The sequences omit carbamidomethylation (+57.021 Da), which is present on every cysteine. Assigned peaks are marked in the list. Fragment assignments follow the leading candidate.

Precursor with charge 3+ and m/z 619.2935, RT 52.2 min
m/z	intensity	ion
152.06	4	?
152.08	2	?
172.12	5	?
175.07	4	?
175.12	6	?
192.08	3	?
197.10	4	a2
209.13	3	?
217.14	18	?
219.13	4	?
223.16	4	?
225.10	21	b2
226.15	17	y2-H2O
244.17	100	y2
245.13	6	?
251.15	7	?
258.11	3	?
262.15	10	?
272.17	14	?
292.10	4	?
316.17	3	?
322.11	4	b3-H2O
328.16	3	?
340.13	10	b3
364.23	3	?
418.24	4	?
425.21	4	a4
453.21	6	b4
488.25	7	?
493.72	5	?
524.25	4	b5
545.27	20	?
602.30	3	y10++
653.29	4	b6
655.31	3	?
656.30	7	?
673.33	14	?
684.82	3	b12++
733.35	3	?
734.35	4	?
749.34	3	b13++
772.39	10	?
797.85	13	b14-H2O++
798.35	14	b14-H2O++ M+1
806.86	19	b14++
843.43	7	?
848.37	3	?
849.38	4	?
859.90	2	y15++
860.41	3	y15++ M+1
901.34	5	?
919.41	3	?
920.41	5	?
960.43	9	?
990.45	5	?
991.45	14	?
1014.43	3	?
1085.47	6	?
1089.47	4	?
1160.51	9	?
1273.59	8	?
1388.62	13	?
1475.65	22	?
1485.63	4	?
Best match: HSDIAELRDTTEEDPK
Confidence: 0.99
PTMs: none
Calculated mass: 1854.8595 Da
Explained intensity: 43%
Species: Ruegeria pomeroyi
Order not fixed by the main ion series: L7-E12, P15-K16
Looks chimeric with: SSTDMQHNIAVQGPESR, 3+, precursor 619.62. Ions: b2 175.07, y1 175.12, y2 262.15, y4 488.25, y5 545.27, y6 673.33, y7 772.39, y8 843.43, b9 1014.43, b10 1085.47

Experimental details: The study's record names Alteromonas macleodii and Ruegeria pomeroyi DSS-3. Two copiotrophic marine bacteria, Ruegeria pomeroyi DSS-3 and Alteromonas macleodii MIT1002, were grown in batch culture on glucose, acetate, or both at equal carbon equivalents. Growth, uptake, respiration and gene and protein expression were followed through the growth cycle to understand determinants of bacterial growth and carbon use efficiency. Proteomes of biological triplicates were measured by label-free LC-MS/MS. Proteins were subjected to digestion with trypsin. Run on Orbitrap Fusion.